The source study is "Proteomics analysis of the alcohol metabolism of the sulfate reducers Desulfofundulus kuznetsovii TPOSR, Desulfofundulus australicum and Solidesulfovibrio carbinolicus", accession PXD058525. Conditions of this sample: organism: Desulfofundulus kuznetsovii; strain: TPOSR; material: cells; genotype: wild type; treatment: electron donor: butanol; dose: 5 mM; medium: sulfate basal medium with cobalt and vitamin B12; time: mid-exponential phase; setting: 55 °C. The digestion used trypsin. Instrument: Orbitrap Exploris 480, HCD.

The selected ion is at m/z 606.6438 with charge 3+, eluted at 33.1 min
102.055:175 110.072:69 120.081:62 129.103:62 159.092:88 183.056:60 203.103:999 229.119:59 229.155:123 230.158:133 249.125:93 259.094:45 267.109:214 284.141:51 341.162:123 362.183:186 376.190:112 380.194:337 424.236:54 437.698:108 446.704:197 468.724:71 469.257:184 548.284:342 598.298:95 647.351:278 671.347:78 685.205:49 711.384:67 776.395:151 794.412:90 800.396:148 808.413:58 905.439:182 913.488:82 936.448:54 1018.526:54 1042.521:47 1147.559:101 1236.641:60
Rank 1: HEIPAVEELEKGPWPS
Chance of being right: 99%
Mods: none | Elemental formula: C83H124N20O26 | Error: +5.5 ppm | Matched intensity: 73% | Cleavages seen: 9 of 15 | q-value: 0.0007 | Residues whose order the peaks leave open: H1-E2, P4-A5, K11-W14, P15-S16
What each peak is:
mz,ion
203.103,y2
671.347,y6
800.396,y7
913.488,y8
1042.521,y9
267.109,b2
380.194,b3
548.284,b5
647.351,b6
776.395,b7
905.439,b8
1018.526,b9
1147.559,b10
808.413,b14(2+)
362.183,b3-H2O
229.119,int VE
259.094,int EE
284.141,int PW
341.162,int GPW
469.257,int KGPW
102.055,Imm-E
110.072,Imm-H
159.092,Imm-W